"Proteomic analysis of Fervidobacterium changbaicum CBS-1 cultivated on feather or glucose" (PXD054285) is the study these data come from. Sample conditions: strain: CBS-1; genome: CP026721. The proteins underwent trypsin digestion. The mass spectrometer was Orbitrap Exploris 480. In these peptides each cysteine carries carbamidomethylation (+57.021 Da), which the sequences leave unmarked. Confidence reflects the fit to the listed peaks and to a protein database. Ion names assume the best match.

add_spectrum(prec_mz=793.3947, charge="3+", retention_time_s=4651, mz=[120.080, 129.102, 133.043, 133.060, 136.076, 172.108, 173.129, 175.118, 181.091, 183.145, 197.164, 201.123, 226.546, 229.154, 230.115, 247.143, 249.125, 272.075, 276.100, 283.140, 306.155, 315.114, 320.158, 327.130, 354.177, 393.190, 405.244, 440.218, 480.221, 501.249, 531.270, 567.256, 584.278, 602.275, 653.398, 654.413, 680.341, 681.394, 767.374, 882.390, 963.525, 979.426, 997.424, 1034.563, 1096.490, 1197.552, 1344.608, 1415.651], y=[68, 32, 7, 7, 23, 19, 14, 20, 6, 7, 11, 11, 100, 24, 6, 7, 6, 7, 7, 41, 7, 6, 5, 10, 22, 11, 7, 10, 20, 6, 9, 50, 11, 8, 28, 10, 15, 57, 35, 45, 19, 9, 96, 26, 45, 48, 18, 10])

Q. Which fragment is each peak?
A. 175.118 is y1, 306.155 is y2, 393.190 is y3, 480.221 is y4, 567.256 is y5, 680.341 is y6, 767.374 is y7, 882.390 is y8, 997.424 is y9, 1096.490 is y10, 1197.552 is y11, 1344.608 is y12, 1415.651 is y13, 405.244 is b3, 681.394 is b5, 963.525 is b8, 1034.563 is b9, 979.426 is y9-H2O, 653.398 is a5, 173.129 is int(TV-CO), 201.123 is int(TV), 283.140 is int(PGQ), 320.158 is int(AFT), 327.130 is int(YY), 354.177 is int(PGQA), 440.218 is int(IYY), 120.080 is imm. F, 136.076 is imm. Y

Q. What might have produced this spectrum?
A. KIYYIPGQAFTVDDSISSSMR (0.99)